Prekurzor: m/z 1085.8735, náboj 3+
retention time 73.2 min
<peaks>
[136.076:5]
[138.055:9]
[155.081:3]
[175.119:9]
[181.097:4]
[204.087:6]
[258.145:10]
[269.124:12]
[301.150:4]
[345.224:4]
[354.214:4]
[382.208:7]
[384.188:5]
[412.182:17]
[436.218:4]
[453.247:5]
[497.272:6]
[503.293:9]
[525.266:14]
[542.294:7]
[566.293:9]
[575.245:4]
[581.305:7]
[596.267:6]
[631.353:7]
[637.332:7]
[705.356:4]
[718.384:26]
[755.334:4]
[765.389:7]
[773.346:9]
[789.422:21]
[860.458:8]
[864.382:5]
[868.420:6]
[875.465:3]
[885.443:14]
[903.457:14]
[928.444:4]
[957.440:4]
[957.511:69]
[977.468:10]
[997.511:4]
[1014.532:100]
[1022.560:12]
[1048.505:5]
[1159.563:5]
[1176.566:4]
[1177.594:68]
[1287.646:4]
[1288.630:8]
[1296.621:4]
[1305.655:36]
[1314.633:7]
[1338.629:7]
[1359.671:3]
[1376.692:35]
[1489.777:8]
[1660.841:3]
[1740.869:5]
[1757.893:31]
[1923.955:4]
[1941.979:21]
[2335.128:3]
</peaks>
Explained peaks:
- 1014.532: y11
- 957.511: y10
- 1177.594: y12
- 1305.655: y13
- 1376.692: y14
- 1757.893: y18
- 718.384: y7
- 1941.979: y20
- 789.422: y8
- 412.182: int. PEGQ
- 885.443: b9-H2O
- 903.457: b9
- 525.266: b6-NH3
- 269.124: int. GNP
- 258.145: b3
- 566.293: int. PSPGNL
- 503.293: y5
- 175.119: y1
- 1288.630: y13-NH3
- 1489.777: y15
- 860.458: y9
- 631.353: y6
- 1314.633: b13
- 382.208: int. LGNP
- 542.294: b6
- 581.305: int. PGNLAQ
- 596.267: int. PEGQPS
- 453.247: int. PGNLA
- 1740.869: y18-NH3
- 136.076: imm. Y
- 1923.955: y20-H2O
- 1296.621: b13-H2O
- 345.224: y3
- 1287.646: y13-H2O
- 997.511: y11-NH3
- 1359.671: y14-NH3
- 155.081: int. PG
- 2335.128: y24-H2O
- 875.465: a9
- 1660.841: y17
Call: SGLLGNPTYPEGQPSPGNLAQYGPAASQGTAVR
Confidence: 99%
Calculated mass: 3254.5956 Da; Precursor error: +0.9 ppm; Source protein: Protein bassoon (Bsn, O88778); Organism: Rattus norvegicus; Precursor neutral mass: 3254.599 Da; Residues the ladder does not order: S1-L3, L4-N6, P7-Y9, P10-Q13, P14-S15, G17-N18, G29-T30, A31-V32

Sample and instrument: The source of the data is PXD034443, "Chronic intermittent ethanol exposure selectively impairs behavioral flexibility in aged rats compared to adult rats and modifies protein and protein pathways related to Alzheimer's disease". Organism: Rattus norvegicus. Recorded for this sample: material: hippocampus; time: young adult (8 weeks old at start); tmt mix: ethanol gavage and water gavage rats; fraction: 16. Proteolysis: trypsin. What were the spectra measured on? Q Exactive HF.